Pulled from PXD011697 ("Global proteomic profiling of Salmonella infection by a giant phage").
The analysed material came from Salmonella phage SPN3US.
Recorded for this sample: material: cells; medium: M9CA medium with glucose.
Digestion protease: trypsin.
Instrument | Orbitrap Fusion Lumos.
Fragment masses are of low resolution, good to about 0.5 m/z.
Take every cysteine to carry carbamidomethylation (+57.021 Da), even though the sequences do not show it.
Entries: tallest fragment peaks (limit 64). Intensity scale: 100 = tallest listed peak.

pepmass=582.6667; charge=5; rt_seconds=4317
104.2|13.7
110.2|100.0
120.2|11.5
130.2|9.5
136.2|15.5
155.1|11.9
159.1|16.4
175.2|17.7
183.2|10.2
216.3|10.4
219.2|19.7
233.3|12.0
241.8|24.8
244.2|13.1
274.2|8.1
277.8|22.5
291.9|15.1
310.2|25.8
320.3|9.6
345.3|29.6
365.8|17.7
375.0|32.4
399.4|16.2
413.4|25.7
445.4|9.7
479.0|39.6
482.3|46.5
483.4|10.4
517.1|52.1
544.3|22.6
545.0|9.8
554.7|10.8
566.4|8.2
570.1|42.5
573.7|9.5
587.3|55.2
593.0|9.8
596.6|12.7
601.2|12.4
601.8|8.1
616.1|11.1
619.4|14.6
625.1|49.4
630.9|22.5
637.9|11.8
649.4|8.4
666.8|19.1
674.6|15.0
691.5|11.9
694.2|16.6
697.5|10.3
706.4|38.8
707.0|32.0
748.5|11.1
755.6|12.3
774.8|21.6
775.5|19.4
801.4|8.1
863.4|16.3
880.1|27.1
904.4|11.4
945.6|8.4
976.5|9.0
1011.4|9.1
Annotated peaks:
  175.2 y1 +R
  274.2 y2 +V
  345.3 y3 +A
  482.3 y4 +H
  241.8 y4(2+)
  619.4 y5 +H
  748.5 y6 +E
  375.0 y6(2+)
  863.4 y7 +D
  976.5 y8 +L
  706.4 y12(2+)
  774.8 y13(2+) +H
  517.1 y13(3+)
  880.1 y15(2+) +PL
  587.3 y15(3+)
  945.6 y16(2+) +M
  630.9 y16(3+)
  1011.4 y17(2+) +M
  674.6 y17(3+)
  445.4 b7(2+)
  219.2 a2
  554.7 b13(3+) or y14(3+)
  625.1 b10(2+) or y11(2+)
  104.2 immonium M
  110.2 immonium H
  120.2 immonium F
  136.2 immonium Y
  159.1 immonium W
  483.4 y4 iso1
Interpretation: M(+15.99)VDFHGWMMPLHYGSQLDEHHAVR, low / MVDFHGWM(+15.99)MPLHYGSQLDEHHAVR, very low / MVDFHGWMM(+15.99)PLHYGSQLDEHHAVR, very low
Neutral mass: 2908.297 Da